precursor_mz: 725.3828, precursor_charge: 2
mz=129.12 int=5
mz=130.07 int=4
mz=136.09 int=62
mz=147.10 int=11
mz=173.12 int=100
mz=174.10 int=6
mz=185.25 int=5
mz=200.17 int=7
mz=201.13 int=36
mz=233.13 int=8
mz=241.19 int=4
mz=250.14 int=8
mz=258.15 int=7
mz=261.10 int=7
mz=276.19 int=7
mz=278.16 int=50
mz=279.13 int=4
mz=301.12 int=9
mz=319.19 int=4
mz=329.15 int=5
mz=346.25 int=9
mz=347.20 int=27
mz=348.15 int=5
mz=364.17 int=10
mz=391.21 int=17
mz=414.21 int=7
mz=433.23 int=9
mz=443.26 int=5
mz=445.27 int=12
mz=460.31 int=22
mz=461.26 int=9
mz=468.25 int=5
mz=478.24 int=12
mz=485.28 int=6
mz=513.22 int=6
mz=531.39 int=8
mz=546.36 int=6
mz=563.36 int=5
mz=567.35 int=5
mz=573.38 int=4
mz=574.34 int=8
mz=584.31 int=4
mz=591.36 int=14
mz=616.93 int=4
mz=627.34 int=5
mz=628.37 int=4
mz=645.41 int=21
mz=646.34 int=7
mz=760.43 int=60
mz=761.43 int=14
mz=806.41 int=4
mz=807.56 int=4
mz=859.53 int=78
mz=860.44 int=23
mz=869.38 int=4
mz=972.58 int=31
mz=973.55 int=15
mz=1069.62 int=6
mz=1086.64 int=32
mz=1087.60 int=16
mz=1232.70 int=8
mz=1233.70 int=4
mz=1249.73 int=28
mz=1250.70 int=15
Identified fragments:
129.12  y1-H2O
136.09  immonium Y
147.10  y1
173.12  a2
201.13  b2
258.15  y2-H2O
276.19  y2
329.15  y3-H2O
346.25  b3-H2O
347.20  y3
364.17  b3
443.26  y4-NH3
460.31  y4 or b4-H2O
478.24  b4
531.39  y5
563.36  a5
573.38  b5-H2O
574.34  b5-NH3
591.36  b5
627.34  y6-H2O
645.41  y6
646.34  y6 M+1
760.43  y7
761.43  y7 M+1
859.53  y8
860.44  y8 M+1
972.58  y9
1069.62  y10-NH3
1086.64  y10
1087.60  y10 M+1
1232.70  y11-NH3
1233.70  y11-NH3 M+1
1249.73  y11
1250.70  y11 M+1
Best match: SIYNLVDNALAEK
Confidence: 0.99
Chemical formula: C64H104N16O22
Error: -0.0 ppm
Matched intensity: 75%
Bond coverage: 10 of 12
Protein: Ferritin (Ccel_0043, B8I3V4)
Position in protein: 100-112
Observed mass: 1448.751 Da
Order not shown by the fragments: S1-I2, A9-L10

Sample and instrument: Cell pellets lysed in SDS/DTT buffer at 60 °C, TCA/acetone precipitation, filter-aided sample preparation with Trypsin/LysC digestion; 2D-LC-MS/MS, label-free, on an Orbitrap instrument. Conditions of this sample: organism: Ruminiclostridium cellulolyticum + Desulfovibrio vulgaris + Methanospirillum hungatei + Methanosaeta concilii; strain: H10 + Hildenborough + JF-1 + GP6; material: cells (quad-culture cell pellet); medium: modified VM medium with 10 g/L cellulose. The protease used was trypsin. Fragmentation was carried out by HCD, with LTQ Orbitrap Elite as the instrument. Fragments were measured at unit resolution, so match them within 0.5 m/z.